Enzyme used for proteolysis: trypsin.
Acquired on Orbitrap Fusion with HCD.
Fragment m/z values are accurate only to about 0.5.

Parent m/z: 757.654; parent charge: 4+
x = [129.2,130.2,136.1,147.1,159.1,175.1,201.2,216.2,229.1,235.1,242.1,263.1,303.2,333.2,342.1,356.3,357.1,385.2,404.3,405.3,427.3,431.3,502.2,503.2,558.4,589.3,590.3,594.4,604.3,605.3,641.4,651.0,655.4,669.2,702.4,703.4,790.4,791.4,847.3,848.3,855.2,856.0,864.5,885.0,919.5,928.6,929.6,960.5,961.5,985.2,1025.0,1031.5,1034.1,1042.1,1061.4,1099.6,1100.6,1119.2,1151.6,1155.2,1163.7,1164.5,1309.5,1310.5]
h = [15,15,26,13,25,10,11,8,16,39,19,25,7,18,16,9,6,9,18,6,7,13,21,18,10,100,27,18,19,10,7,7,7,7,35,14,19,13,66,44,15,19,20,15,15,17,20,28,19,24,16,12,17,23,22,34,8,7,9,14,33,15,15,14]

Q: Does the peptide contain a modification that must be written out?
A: No, none.

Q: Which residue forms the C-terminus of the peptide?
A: It is arginine (R).

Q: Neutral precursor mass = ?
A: 3026.587 Da [(m/z − 1.00728) × 4].

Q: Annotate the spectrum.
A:
175.1	y1
303.2	y2
431.3	y3
216.2	y3²⁺
502.2	y4
589.3	y5
864.5	y15²⁺
929.6	y25³⁺
242.1	b2
356.3	b3
427.3	b4
594.4	b11²⁺
651.0	b12²⁺
885.0	b16²⁺
928.6	b17²⁺
985.2	b18²⁺
1042.1	b19²⁺
919.5	b17-H2O²⁺
702.4	y6 or b6
1163.7	y21²⁺ or b21²⁺
590.3	y5 isotope

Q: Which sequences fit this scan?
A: IQNAFKEVADALALRQSLNDQISAQQR
Reliability: 0.99

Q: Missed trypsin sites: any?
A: Cleavage was missed after K6 and R15, for a total of 2.

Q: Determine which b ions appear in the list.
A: b2, b3, b4, b11, b12, b16, b17, b18 and b19.

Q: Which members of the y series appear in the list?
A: y1, y2, y3, y4, y5, y15 and y25.